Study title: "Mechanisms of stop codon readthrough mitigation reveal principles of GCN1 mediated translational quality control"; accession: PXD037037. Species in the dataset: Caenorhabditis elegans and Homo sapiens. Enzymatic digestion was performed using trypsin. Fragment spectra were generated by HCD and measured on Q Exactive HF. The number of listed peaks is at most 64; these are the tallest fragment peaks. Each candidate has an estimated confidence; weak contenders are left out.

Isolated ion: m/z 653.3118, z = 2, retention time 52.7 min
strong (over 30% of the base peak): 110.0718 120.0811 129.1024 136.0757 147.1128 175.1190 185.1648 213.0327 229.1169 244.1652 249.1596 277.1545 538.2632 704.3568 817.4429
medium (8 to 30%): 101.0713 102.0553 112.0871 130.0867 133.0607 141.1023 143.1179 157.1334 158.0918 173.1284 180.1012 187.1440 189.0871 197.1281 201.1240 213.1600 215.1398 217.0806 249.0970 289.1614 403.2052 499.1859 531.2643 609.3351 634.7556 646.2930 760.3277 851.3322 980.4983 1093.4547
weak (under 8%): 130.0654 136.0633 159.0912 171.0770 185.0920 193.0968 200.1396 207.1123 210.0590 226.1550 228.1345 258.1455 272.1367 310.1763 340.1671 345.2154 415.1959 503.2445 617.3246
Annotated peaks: 147.1128 = y1 +K, 851.3322 = y7, 1093.4547 = y9 +EI, 213.1600 = b2 +LV, 129.1024 = y1-H2O, 130.0867 = y1-NH3, 185.1648 = a2, 102.0553 = imm. E
Rank 1: LVEIEDEDESK (90%)
Formula: C54H88N12O25; Mass error: +8.2 ppm; Explained intensity: 17%; Bonds covered: 3 of 10; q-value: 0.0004; Protein's organism: Caenorhabditis elegans; Precursor neutral mass: 1304.609 Da; Stretches of unproven order: L1-V2, E3-I4, E5-S10